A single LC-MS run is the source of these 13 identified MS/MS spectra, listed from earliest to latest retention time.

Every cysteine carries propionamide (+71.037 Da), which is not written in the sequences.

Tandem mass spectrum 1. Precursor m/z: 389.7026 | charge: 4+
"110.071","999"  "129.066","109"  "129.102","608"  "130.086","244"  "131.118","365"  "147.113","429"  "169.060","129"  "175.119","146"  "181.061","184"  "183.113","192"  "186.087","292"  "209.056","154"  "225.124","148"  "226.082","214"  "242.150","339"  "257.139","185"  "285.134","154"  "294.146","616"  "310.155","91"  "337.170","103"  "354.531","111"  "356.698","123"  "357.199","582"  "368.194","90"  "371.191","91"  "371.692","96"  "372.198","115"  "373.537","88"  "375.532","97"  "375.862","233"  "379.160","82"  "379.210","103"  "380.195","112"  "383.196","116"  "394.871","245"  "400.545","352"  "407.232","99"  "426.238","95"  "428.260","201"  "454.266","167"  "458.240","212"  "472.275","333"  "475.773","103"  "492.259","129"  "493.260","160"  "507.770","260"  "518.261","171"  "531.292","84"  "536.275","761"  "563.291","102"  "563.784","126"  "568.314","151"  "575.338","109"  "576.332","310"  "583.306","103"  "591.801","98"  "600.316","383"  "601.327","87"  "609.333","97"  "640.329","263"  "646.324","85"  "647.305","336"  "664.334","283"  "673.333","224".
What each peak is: 110.071 = immonium H, 129.102 = y1-H2O, 130.086 = y1-NH3, 147.113 = y1, 226.082 = b2-H2O, 337.170 = y5++, 400.545 = y10+++, 407.232 = y3, 426.238 = y7-CH4SO++, 458.240 = y7++, 472.275 = y4-CH4SO, 475.773 = y8-CH4SO++, 507.770 = y8++, 518.261 = y4-H2O, 536.275 = y4, 563.291 = y9-NH3++, 568.314 = y10-CH4SO++, 591.801 = y10-NH3++, 600.316 = y10++, 609.333 = y5-CH4SO, 673.333 = y5
Candidate sequences:
#1 ENLGQVNKHEM(ox)LK (confident)
PTMs: oxidation on M11 | Matched intensity: 44% | Backbone bonds with an ion: 7 of 12 | Source protein: Epoxide hydrolase 1 (EPHX1, A0A3Q1M9R4) | Observed mass: 1554.781 Da | Stretches of unproven order: E1-L3, G4-Q5, N7-K8, M11-L12

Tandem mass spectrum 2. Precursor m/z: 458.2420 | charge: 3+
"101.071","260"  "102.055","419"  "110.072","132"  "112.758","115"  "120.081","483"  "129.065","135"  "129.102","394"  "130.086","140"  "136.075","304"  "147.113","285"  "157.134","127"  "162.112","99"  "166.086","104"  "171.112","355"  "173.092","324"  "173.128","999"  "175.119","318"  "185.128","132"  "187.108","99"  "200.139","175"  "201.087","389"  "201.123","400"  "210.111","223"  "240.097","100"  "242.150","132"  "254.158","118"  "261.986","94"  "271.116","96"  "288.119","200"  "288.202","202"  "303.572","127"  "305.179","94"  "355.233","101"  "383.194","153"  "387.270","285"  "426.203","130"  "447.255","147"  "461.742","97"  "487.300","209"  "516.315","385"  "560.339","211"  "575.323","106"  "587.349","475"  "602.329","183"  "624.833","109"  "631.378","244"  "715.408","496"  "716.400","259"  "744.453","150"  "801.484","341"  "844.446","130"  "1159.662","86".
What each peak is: 101.071 = immonium Q, 102.055 = immonium E, 173.092 = a2, 175.119 = y1, 201.087 = b2, 288.119 = b3, 288.202 = y2, 383.194 = b4-H2O, 387.270 = y3, 516.315 = y4, 587.349 = y5, 716.400 = y6, 844.446 = y7
Candidate sequences:
#1 AESLQQEAEVLR (confident)
PTMs: none | Matched intensity: 32% | Backbone bonds with an ion: 9 of 11 | Source protein: Dynactin subunit 1 (DCTN1, A0A3Q1LJA4) | Observed mass: 1371.704 Da | Stretches of unproven order: A1-E2, L4-Q5

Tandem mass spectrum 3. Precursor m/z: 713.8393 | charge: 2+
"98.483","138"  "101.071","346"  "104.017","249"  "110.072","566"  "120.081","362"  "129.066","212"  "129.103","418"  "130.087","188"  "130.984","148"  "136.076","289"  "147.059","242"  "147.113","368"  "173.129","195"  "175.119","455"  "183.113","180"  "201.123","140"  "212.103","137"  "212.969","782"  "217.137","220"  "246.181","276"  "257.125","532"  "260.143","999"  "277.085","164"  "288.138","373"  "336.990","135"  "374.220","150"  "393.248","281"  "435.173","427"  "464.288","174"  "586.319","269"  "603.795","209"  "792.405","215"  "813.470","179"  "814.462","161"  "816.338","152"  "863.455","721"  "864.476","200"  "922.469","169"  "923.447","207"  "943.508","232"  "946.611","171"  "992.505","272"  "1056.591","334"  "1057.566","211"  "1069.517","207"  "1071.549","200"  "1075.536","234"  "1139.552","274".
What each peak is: 120.081 = immonium F, 129.103 = y1-H2O, 130.087 = y1-NH3, 147.059 = a1, 147.113 = y1, 246.181 = y2, 260.143 = a2, 288.138 = b2, 393.248 = y3, 435.173 = b3, 464.288 = y4, 863.455 = y9, 992.505 = y10, 1075.536 = y11-CH4SO, 1139.552 = y11
Candidate sequences:
#1 CLM(ox)EGAGDVAFVK (confident)
PTMs: oxidation on M3 | Matched intensity: 41% | Backbone bonds with an ion: 7 of 12 | Source protein: Serotransferrin (TF, Q29443) | Observed mass: 1425.664 Da | Stretches of unproven order: C1-L2, G5-V9

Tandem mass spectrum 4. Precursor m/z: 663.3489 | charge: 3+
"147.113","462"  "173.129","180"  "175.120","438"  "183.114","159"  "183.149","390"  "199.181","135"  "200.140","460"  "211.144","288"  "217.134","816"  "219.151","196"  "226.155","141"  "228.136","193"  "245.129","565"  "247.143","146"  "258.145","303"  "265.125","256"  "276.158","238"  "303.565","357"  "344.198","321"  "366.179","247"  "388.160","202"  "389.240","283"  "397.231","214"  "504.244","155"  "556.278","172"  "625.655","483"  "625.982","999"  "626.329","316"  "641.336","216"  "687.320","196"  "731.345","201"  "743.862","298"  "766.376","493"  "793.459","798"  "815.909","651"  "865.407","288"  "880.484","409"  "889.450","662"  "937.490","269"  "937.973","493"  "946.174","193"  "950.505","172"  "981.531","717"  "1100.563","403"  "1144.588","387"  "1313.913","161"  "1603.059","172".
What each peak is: 147.113 = y1, 183.149 = a2, 211.144 = b2, 217.134 = int. PF-CO, 219.151 = int. FV-CO, 245.129 = int. PF, 247.143 = int. FV, 258.145 = y2-H2O, 276.158 = y2, 344.198 = int. PFV, 388.160 = int. YSH, 389.240 = y3, 397.231 = y7++, 504.244 = b8++, 625.655 = y16+++, 641.336 = y11++, 743.862 = b13++, 766.376 = y13++, 793.459 = y7, 815.909 = y14++, 880.484 = y8, 889.450 = y15++, 937.973 = y16++, 981.531 = y9, 1144.588 = y10
Candidate sequences:
#1 IPFVYSHYTSPGHIIEK (confident)
PTMs: none | Matched intensity: 63% | Backbone bonds with an ion: 13 of 16 | Observed mass: 1987.025 Da | Stretches of unproven order: Y5-S6, P11-H13

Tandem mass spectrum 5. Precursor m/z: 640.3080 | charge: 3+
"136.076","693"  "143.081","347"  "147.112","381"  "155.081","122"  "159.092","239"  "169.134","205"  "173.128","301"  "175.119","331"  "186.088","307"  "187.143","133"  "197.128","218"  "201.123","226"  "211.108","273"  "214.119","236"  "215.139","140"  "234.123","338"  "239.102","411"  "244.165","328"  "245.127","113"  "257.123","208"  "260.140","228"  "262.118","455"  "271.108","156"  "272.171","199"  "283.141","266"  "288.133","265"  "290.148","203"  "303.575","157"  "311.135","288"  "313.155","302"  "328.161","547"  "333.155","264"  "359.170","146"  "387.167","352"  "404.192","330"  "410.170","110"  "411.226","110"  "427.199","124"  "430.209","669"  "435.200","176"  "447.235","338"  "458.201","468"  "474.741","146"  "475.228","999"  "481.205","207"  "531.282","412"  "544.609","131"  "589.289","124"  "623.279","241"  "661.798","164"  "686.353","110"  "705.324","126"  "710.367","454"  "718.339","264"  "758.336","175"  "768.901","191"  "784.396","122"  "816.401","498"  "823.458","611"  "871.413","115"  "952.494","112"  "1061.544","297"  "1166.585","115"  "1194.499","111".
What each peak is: 159.092 = immonium W, 175.119 = y1, 260.140 = a2, 288.133 = b2, 290.148 = y2, 589.289 = y5, 661.798 = y11++, 718.339 = y12++, 784.396 = y14-CH4SO++, 816.401 = y14++, 1194.499 = y10
Candidate sequences:
#1 WTPVIKDVM(ox)EDAVEDR (fairly confident)
PTMs: oxidation on M9 | Matched intensity: 15% | Backbone bonds with an ion: 7 of 15 | Source protein: Syntaxin-binding protein 1 (STXBP2, Q2NL10) | Observed mass: 1917.902 Da | Stretches of unproven order: W1-T2, P3-V4, D7-D11, A12-E14

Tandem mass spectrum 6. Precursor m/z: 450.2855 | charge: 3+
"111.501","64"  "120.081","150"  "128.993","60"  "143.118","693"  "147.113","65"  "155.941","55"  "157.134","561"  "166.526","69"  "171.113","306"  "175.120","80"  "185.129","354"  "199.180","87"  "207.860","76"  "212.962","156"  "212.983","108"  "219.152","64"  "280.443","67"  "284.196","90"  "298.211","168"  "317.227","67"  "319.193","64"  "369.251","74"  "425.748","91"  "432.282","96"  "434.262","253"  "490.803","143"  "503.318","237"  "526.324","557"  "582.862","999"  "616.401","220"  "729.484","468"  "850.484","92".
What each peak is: 157.134 = a2, 175.120 = y1, 185.129 = b2, 298.211 = b3, 369.251 = b4, 425.748 = y7-NH3++, 434.262 = y7++, 490.803 = y8++, 526.324 = y9++, 582.862 = y10++, 850.484 = y7-NH3
Candidate sequences:
#1 ALLALPIRPQTR (fairly confident)
PTMs: none | Matched intensity: 51% | Backbone bonds with an ion: 5 of 11 | Observed mass: 1347.835 Da | Stretches of unproven order: A1-L2, P6-T11

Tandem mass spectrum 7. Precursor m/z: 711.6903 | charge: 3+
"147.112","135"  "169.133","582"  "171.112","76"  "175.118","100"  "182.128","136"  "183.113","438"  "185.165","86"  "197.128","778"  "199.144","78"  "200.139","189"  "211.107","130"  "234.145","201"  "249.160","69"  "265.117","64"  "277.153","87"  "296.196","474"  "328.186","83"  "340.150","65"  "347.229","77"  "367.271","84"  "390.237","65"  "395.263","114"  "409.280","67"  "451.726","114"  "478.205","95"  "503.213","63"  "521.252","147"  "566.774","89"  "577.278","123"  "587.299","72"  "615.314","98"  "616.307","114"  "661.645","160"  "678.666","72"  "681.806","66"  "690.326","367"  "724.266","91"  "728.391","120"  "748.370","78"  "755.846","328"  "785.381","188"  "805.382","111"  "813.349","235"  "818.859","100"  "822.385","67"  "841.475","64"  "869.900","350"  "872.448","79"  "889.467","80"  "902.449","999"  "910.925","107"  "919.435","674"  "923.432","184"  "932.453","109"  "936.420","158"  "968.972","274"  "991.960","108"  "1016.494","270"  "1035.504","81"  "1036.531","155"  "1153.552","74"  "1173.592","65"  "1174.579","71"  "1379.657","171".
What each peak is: 169.133 = a2, 171.112 = int. LG, 175.118 = y1, 197.128 = b2, 199.144 = int. VV, 296.196 = b3, 328.186 = int. VID, 367.271 = a4, 395.263 = b4, 409.280 = int. PVVI, 451.726 = y9++, 478.205 = int. PEHN, 521.252 = y5, 577.278 = y11++, 616.307 = b11++, 678.666 = y19+++, 681.806 = y13-NH3++, 690.326 = y13++, 748.370 = y7, 755.846 = y14++, 869.900 = y16++, 902.449 = y9, 910.925 = y17-NH3++, 919.435 = y17++, 968.972 = y18++, 1016.494 = y10, 1153.552 = y11, 1379.657 = y13
Candidate sequences:
#1 VPVVIDMPEHNPGNLGGTMR (confident)
PTMs: none | Matched intensity: 62% | Backbone bonds with an ion: 12 of 19 | Source protein: CTP synthase 2 (CTPS2, Q1RMS2) | Observed mass: 2132.049 Da | Stretches of unproven order: I5-D6, P8-E9, P12-G13, N14-L15, G16-M19

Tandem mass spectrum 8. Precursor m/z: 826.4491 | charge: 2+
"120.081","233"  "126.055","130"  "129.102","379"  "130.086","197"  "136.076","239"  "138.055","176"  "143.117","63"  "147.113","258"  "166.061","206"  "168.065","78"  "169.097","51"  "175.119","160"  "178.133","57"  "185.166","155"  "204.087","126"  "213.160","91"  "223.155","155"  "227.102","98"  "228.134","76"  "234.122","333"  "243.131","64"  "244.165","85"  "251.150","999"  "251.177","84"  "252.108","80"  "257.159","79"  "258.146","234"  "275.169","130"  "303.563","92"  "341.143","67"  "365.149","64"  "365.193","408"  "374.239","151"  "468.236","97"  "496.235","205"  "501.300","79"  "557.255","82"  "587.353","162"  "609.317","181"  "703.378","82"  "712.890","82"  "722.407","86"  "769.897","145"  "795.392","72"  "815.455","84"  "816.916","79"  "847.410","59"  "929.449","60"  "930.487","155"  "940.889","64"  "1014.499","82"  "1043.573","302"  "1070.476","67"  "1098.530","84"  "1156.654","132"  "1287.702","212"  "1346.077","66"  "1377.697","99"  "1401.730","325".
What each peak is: 129.102 = y1-H2O, 130.086 = y1-NH3, 147.113 = y1, 223.155 = a2, 228.134 = int. VQ, 251.150 = b2, 252.108 = int. HN, 257.159 = y2-H2O, 258.146 = y2-NH3, 275.169 = y2, 365.193 = b3, 374.239 = y3, 468.236 = a4, 496.235 = b4, 587.353 = y5, 609.317 = b5, 722.407 = b6, 769.897 = y13++, 815.455 = y7, 930.487 = y8, 1043.573 = y9, 1156.654 = y10, 1287.702 = y11, 1377.697 = b12, 1401.730 = y12
Candidate sequences:
#1 LHNMIIDLDNVVQK (confident)
PTMs: none | Matched intensity: 60% | Backbone bonds with an ion: 11 of 13 | Source protein: MICOS complex subunit MIC60 (IMMT, F1MXX0) | Observed mass: 1650.884 Da | Stretches of unproven order: L8-D9, N10-V11

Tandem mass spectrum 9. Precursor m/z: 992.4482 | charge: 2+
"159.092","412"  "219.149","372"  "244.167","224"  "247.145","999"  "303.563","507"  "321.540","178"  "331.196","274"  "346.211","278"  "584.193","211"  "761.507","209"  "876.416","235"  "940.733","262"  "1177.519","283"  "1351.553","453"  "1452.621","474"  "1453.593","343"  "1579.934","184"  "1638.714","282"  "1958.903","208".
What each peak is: 159.092 = immonium W, 219.149 = a2, 244.167 = y2, 247.145 = b2, 331.196 = y3, 346.211 = b3, 876.416 = y8, 1177.519 = y11, 1351.553 = y12, 1452.621 = y13, 1638.714 = y14
Candidate sequences:
#1 VFVWTCDDASGNTWSPK (confident)
PTMs: only the fixed ones | Matched intensity: 67% | Backbone bonds with an ion: 8 of 16 | Source protein: Protein SEC13 homolog (SEC13, Q3ZCC9) | Observed mass: 1982.882 Da | Stretches of unproven order: V1-F2, D7-A9, S10-W14, P16-K17

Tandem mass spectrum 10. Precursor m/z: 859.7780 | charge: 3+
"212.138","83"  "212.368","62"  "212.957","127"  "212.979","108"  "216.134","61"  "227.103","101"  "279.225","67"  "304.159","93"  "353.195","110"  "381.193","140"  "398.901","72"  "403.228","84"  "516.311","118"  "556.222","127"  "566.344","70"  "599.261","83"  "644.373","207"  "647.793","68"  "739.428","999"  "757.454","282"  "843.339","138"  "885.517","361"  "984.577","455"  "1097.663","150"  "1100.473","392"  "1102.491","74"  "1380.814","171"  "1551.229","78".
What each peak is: 227.103 = int. PE, 304.159 = y2, 381.193 = int. PPW, 403.228 = y3, 516.311 = y4, 556.222 = int. PEEEA, 599.261 = b11++, 644.373 = y5, 647.793 = b12++, 739.428 = y12++, 757.454 = y6, 885.517 = y7, 984.577 = y8, 1097.663 = y9, 1100.473 = b10, 1380.814 = y11
Candidate sequences:
#1 EKPEEEASAEPPWLVQLQLVER (confident)
PTMs: none | Matched intensity: 78% | Backbone bonds with an ion: 11 of 21 | Source protein: Protein transport protein sec16 (SEC16A, F1N6K7) | Observed mass: 2576.312 Da | Stretches of unproven order: E1-E10, E21-R22

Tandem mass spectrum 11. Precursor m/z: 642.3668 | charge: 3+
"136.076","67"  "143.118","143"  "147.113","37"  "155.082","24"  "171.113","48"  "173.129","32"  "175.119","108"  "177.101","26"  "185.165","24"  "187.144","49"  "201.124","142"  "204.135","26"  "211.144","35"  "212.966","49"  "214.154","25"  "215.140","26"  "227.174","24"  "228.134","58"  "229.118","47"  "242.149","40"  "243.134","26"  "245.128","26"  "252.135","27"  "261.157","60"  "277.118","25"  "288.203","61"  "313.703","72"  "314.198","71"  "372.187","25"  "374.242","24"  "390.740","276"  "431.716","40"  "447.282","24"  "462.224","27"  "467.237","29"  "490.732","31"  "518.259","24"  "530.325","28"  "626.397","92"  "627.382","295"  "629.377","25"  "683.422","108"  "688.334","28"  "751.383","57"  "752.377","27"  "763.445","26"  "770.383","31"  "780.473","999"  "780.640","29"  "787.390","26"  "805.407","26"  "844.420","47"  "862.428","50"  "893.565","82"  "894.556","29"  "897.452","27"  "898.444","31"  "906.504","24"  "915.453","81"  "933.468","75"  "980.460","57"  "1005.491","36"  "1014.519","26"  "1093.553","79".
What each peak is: 143.118 = int. AV-CO, 155.082 = int. PG, 171.113 = int. AV, 173.129 = int. TV-CO, 175.119 = y1, 201.124 = int. TV, 211.144 = int. LP, 214.154 = a2, 227.174 = int. LL, 228.134 = int. VGA, 242.149 = b2, 252.135 = int. PGP, 261.157 = int. LF, 277.118 = int. FE, 313.703 = y5++, 372.187 = b3-NH3, 390.740 = y7++, 447.282 = y8++, 518.259 = b4, 626.397 = y5, 683.422 = y6, 688.334 = b6-H2O, 763.445 = y7-NH3, 780.473 = y7, 787.390 = b7-H2O, 805.407 = b7, 844.420 = b8-H2O, 862.428 = b8, 893.565 = y8, 915.453 = b9-H2O, 933.468 = b9, 1014.519 = b10-H2O
Candidate sequences:
#1 QLFESTVGAVLPGPLLQR (confident)
PTMs: none | Matched intensity: 66% | Backbone bonds with an ion: 10 of 17 | Source protein: Glycerate kinase (GLYCTK, Q2KJF7) | Observed mass: 1924.079 Da | Stretches of unproven order: Q1-L2, F3-E4, S5-V7, P14-Q17

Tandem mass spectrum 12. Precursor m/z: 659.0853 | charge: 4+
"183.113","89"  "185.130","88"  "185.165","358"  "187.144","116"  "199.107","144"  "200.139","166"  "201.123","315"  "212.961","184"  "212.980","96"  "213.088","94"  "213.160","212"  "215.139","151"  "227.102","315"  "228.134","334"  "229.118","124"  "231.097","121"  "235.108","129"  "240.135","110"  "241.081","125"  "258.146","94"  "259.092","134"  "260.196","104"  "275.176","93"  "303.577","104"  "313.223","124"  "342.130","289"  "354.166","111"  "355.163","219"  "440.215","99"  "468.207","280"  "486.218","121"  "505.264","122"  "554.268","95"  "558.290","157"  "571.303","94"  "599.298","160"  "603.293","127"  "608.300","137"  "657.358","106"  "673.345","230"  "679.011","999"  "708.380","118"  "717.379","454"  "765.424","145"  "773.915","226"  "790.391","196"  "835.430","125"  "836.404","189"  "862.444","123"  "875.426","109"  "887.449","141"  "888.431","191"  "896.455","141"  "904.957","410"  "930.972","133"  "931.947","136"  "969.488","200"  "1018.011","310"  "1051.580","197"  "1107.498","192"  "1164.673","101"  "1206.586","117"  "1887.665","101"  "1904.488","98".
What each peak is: 228.134 = int. LGG, 231.097 = a2, 241.081 = b2-H2O, 259.092 = b2, 260.196 = y2, 342.130 = int. PED, 354.166 = b3-H2O, 468.207 = b5-H2O, 486.218 = b5, 571.303 = a6, 599.298 = b6, 679.011 = y17+++, 708.380 = y12-H2O++, 717.379 = y12++, 773.915 = y13++, 835.430 = y22+++, 862.444 = y7, 896.455 = y15-NH3++, 904.957 = y15++, 969.488 = y16++, 1018.011 = y17++
Candidate sequences:
#1 EELGGLPEDFLNSLEKTEDEKLK (fairly confident)
PTMs: none | Matched intensity: 44% | Backbone bonds with an ion: 10 of 22 | Source protein: Thimet oligopeptidase (THOP1, Q1JPJ8) | Observed mass: 2632.312 Da | Stretches of unproven order: L3-G5, D9-F10, N12-K16, T17-K21, L22-K23

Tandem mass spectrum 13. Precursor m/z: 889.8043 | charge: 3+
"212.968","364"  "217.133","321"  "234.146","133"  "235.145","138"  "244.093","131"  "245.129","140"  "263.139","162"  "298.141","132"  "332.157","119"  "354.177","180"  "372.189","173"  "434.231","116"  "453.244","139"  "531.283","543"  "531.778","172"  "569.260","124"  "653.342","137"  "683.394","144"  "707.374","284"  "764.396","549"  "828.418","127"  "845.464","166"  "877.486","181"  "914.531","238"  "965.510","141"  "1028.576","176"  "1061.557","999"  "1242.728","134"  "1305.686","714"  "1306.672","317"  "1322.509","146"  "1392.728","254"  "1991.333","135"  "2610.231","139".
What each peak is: 217.133 = int. PF-CO, 234.146 = y2, 245.129 = int. PF, 354.177 = b5-H2O, 372.189 = b5, 453.244 = b6-H2O, 531.283 = y10++, 653.342 = y12++, 707.374 = y6, 764.396 = y7, 877.486 = y8, 1061.557 = y10, 1305.686 = y12, 1392.728 = y13
Candidate sequences:
#1 GGGSIVIVSSIAAYSPFPSLGPYNVSK (fairly confident)
PTMs: none | Matched intensity: 59% | Backbone bonds with an ion: 8 of 26 | Source protein: Dehydrogenase/reductase SDR family member 4 (DHRS4, Q8SPU8) | Observed mass: 2666.391 Da | Stretches of unproven order: G1-I5, V6-Y14, P16-F17, P18-S19, P22-V25, S26-K27

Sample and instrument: The sample material stems from Bos taurus. Recorded for this sample: strain: German Holstein; material: kidney cortex and medulla; medium: total mixed ration, 15% crude protein. The digest was prepared with trypsin. Recorded on Q Exactive HF.